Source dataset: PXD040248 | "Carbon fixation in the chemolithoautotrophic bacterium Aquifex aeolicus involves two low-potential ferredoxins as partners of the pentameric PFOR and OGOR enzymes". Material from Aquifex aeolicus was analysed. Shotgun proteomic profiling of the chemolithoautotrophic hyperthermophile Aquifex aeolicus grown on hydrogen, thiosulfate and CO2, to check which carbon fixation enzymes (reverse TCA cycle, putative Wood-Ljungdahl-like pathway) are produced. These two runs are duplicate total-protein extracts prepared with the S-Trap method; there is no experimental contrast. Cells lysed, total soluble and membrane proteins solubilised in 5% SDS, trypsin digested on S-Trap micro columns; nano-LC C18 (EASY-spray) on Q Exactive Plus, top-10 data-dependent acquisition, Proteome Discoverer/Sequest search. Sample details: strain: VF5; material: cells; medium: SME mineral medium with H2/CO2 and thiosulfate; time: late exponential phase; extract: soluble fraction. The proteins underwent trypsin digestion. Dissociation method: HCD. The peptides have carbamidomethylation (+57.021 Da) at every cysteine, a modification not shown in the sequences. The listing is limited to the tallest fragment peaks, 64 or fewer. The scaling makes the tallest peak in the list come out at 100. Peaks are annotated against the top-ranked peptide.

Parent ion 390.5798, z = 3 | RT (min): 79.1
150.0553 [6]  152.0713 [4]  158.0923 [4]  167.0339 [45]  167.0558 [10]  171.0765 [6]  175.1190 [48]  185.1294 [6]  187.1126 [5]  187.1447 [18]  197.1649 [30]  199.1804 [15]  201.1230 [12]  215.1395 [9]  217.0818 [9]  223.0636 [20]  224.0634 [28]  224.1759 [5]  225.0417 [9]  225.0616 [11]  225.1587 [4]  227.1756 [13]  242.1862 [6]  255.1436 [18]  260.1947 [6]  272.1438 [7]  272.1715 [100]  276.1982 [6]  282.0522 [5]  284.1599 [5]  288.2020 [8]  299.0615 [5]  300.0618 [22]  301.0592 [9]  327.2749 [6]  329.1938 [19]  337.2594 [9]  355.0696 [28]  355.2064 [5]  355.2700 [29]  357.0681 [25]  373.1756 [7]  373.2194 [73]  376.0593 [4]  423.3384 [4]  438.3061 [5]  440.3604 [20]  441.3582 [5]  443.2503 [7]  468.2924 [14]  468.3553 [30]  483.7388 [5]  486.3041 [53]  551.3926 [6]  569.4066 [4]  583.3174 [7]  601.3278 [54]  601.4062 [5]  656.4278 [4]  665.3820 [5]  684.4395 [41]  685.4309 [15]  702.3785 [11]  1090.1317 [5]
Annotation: {"175.1190": "y1", "272.1715": "y2", "373.2194": "y3", "187.1126": "y3²⁺", "486.3041": "y4", "601.3278": "y5", "702.3785": "y6", "242.1862": "b2", "355.2700": "b3", "468.3553": "b4", "569.4066": "b5", "158.0923": "y1-NH3", "255.1436": "y2-NH3", "355.2064": "y3-H2O", "468.2924": "y4-H2O", "583.3174": "y5-H2O", "224.1759": "b2-H2O", "225.1587": "b2-NH3", "337.2594": "b3-H2O", "551.3926": "b5-H2O", "276.1982": "b5-H2O²⁺", "327.2749": "a3", "440.3604": "a4", "187.1447": "internal-IT-CO", "199.1804": "internal-IL-CO", "215.1395": "internal-IT", "217.0818": "internal-TD", "227.1756": "internal-IL", "443.2503": "internal-LITD"}
Candidate sequences:
#1 KILITDLTPR: confident
Chemical formula: C53H96N14O15 | Calculated mass: 1168.7180 Da | Precursor error: -0.3 ppm | Protein match: Pyruvate carboxylase c-terminal domain (pycA, O67484) | Residues: 26-35 | Measured neutral mass: 1168.718 Da